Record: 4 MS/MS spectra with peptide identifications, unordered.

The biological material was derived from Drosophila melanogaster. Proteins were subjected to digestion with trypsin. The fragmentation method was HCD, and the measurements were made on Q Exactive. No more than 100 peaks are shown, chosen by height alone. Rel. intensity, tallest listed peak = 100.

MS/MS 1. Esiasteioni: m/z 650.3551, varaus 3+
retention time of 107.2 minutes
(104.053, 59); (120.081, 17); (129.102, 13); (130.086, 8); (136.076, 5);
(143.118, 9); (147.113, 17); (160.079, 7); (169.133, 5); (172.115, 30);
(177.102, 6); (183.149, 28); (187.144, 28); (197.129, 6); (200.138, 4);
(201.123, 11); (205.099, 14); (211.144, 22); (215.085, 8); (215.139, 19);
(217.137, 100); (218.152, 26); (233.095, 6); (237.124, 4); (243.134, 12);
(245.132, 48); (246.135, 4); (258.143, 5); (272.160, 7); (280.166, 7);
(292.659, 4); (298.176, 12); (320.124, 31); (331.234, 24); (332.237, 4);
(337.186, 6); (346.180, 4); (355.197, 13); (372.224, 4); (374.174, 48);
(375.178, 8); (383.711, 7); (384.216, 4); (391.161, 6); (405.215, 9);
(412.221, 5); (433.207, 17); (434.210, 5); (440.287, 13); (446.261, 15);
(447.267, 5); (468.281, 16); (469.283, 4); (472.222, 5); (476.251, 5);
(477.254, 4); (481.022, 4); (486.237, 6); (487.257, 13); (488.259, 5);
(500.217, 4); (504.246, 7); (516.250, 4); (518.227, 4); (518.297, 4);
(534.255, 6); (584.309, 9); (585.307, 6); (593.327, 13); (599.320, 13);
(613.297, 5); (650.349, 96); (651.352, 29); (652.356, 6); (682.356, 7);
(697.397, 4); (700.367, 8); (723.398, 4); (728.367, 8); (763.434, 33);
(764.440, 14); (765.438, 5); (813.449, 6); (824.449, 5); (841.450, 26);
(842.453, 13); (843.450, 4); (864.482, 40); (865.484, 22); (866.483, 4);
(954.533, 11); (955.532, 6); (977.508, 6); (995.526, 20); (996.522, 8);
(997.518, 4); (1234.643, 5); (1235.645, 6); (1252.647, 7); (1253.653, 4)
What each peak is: 147.113 y1 +K, 218.152 y2 +A, 331.234 y3 +I, 446.261 y4 +D, 593.327 y5 +F, 763.434 y7 +IG, 864.482 y8 +T, 995.526 y9 +M, 1252.647 y12 +SGL, 245.132 b2 +MI, 374.174 b3 +E, 487.257 b4 +L, 584.309 b5 +P, 697.397 b6 +L, 841.450 b8 +SG, 954.533 b9 +L, 129.102 y1-18, 130.086 y1-17, 200.138 y2-18, 201.123 y2-17, 977.508 y9-18, 1234.643 y12-18, 1235.645 y12-17, 217.137 a2, 346.180 a3, 813.449 a8, 650.349 prec^3+, 177.102 int. GF-28, 183.149 int. LP-28, 187.144 int. TI-28, 197.129 int. TI-18, 205.099 int. GF, 211.144 int. LP, 215.085 int. MT-18, 215.139 int. TI, 233.095 int. MT, 243.134 int. IE, 258.143 int. LSG, 272.160 int. TIG, 280.166 int. PLS-18, 298.176 int. PLS, 320.124 int. GFD, 355.197 int. PLSG, 433.207 int. IGFD, 468.281 int. PLSGL, 599.320 int. PLSGLM, 104.053 imm. M, 120.081 imm. F, 246.135 b2 M+1, 332.237 y3 M+1, 375.178 b3 M+1, 434.210 int. IGFD M+1, 447.267 y4 M+1, 469.283 int. PLSGL M+1, 488.259 b4 M+1, 585.307 b5 M+1, 764.440 y7 M+1, 765.438 y7 M+2, 842.453 b8 M+1, 843.450 b8 M+2, 865.484 y8 M+1, 866.483 y8 M+2, 955.532 b9 M+1, 996.522 y9 M+1, 997.518 y9 M+2, 1253.653 y12 M+1
Likeliest peptide: MIELPLSGLMTIGFDIAK
ID confidence: near certain, 99%
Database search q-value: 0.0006
Taxon: Drosophila melanogaster

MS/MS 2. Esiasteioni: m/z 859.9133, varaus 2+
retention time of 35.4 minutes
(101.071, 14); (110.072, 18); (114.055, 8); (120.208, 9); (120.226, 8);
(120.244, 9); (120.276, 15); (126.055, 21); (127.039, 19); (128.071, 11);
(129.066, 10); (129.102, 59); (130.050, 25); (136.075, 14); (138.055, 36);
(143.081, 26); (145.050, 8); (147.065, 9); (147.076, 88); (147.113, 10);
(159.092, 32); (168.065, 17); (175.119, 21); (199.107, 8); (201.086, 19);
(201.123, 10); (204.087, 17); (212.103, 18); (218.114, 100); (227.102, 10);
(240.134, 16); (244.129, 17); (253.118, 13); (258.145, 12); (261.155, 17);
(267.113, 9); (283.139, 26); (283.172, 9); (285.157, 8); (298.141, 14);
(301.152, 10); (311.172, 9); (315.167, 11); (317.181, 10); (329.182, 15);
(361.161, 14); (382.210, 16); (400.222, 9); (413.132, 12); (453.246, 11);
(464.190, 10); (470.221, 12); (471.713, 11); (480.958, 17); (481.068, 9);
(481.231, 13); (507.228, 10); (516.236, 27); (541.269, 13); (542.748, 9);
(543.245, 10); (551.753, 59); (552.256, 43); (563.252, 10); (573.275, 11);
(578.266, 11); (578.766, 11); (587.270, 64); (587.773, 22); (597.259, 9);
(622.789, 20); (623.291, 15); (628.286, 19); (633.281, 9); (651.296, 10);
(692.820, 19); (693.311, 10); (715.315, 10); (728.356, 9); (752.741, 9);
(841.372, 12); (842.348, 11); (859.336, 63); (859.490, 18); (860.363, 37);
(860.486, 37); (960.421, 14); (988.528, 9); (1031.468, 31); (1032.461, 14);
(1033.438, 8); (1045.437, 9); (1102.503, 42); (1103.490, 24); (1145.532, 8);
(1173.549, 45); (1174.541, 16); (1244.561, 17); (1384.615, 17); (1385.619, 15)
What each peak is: 147.076 y1 +Q, 218.114 y2 +A, 317.181 y3 +V, 244.129 b2 +KD, 470.221 b4 +PE, 541.269 b5 +A, 628.286 b6 +S, 715.315 b7 +S, 960.421 b10 +SSA, 1031.468 b11 +A, 516.236 b11^2+, 1102.503 b12 +A, 551.753 b12^2+, 1173.549 b13 +A, 587.270 b13^2+, 1244.561 b14 +A, 622.789 b14^2+, 651.296 b15^2+ +G, 129.066 y1-18, 130.050 y1-17, 201.086 y2-17, 400.222 y4-18, 227.102 b2-17, 471.713 b10-18^2+, 507.228 b11-18^2+, 542.748 b12-18^2+, 543.245 b12-17^2+, 578.266 b13-18^2+, 578.766 b13-17^2+, 1384.615 b16-18, 692.820 b16-18^2+, 693.311 b16-17^2+, 1145.532 a13, 143.081 int. AA, 201.123 int. TV, 240.134 int. GTV-18, 258.145 int. GTV, 285.157 int. AAAA, 298.141 int. PEA, 301.152 int. SAAA, 329.182 int. AGTV, 101.071 imm. Q, 552.256 b12^2+ M+1, 587.773 b13^2+ M+1, 623.291 b14^2+ M+1, 1385.619 b16-18 M+1
Likeliest peptide: KDPEASSSSAAAAAGTVAQ
ID confidence: near certain, 99%
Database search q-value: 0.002
Taxon: Drosophila melanogaster

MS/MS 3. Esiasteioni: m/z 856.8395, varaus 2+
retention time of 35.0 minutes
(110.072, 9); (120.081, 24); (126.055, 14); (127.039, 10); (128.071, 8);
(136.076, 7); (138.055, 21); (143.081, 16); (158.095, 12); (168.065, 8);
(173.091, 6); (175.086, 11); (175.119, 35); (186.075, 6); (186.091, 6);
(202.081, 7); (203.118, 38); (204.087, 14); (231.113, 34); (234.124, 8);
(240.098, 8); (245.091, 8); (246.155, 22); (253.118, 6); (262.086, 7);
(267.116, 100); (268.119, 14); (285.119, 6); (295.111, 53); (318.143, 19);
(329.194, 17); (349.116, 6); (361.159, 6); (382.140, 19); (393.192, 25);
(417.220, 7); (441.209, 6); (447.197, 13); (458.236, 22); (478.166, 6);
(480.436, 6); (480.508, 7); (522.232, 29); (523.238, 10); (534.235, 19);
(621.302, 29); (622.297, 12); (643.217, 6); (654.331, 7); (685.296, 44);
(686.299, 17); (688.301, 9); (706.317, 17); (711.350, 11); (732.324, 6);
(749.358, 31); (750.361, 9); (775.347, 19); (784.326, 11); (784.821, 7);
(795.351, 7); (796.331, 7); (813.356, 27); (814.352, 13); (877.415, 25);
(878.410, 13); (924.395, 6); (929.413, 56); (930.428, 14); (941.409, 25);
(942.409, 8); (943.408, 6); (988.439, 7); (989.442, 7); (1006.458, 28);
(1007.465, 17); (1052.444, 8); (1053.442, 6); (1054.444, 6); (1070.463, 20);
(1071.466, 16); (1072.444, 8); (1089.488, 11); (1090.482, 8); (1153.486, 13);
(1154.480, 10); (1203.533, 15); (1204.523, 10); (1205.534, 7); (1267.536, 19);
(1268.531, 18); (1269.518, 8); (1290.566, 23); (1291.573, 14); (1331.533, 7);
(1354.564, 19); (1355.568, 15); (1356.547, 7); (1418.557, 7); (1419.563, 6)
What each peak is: 175.119 y1 +R, 246.155 y2 +A, 393.192 y3 +M(+15.99), 522.232 y4 +E, 685.296 y5 +Y, 813.356 y6 +Q, 941.409 y7 +Q, 1070.463 y8 +E, 643.217 b5, 158.095 y1-17, 329.194 y3-64, 458.236 y4-64, 749.358 y6-64, 795.351 y6-18, 796.331 y6-17, 877.415 y7-64, 924.395 y7-17, 1006.458 y8-64, 1052.444 y8-18, 120.081 imm. F, 136.076 imm. Y, 523.238 y4 M+1, 686.299 y5 M+1, 750.361 y6-64 M+1, 942.409 y7 M+1, 943.408 y7 M+2, 1007.465 y8-64 M+1, 1053.442 y8-18 M+1, 1054.444 y8-18 M+2, 1071.466 y8 M+1
Likeliest peptide: MFSNM(+31.99)EQQYEM(+15.99)AR
ID confidence: very likely, 90%

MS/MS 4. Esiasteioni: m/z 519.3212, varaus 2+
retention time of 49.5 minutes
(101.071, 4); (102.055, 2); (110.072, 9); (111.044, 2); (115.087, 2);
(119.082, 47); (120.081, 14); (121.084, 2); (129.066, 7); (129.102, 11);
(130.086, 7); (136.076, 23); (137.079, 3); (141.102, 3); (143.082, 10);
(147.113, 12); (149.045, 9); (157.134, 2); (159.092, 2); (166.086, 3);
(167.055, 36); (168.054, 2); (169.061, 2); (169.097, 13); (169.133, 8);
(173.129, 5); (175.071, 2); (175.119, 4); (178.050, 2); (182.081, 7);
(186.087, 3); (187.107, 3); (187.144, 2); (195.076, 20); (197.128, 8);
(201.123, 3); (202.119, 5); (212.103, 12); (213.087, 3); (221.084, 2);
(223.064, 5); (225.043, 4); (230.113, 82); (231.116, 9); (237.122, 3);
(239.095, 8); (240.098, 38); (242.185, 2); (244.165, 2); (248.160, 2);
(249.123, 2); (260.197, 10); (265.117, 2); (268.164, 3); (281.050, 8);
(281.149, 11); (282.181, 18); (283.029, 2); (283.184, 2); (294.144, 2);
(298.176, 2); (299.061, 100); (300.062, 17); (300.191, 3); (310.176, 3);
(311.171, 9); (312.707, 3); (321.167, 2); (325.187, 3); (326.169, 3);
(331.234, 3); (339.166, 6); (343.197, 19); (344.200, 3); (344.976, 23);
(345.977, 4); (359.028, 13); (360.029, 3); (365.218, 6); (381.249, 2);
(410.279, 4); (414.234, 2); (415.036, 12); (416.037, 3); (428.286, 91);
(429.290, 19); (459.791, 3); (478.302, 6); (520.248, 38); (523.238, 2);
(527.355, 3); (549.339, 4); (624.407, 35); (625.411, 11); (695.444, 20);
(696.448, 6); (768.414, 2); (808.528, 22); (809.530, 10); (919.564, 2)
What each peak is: 147.113 y1 +K, 260.197 y2 +L, 331.234 y3 +A, 428.286 y4 +P, 527.355 y5 +V, 624.407 y6 +P, 312.707 y6^2+, 695.444 y7 +A, 808.528 y8 +L, 230.113 b2 +TQ, 343.197 b3 +L, 414.234 b4 +A, 129.102 y1-18, 130.086 y1-17, 242.185 y2-18, 410.279 y4-18, 919.564 y9-17, 212.103 b2-18, 213.087 b2-17, 325.187 b3-18, 326.169 b3-17, 202.119 a2, 268.164 int. APV, 282.181 int. LAP, 365.218 int. APVP, 381.249 int. LAPV, 478.302 int. PVPAL, 101.071 imm. Q, 231.116 b2 M+1, 283.184 int. LAP M+1, 344.200 b3 M+1, 429.290 y4 M+1, 625.411 y6 M+1, 696.448 y7 M+1, 809.530 y8 M+1
Likeliest peptide: TQLAPVPALK
ID confidence: near certain, 99%
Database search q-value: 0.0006
Taxon: Drosophila melanogaster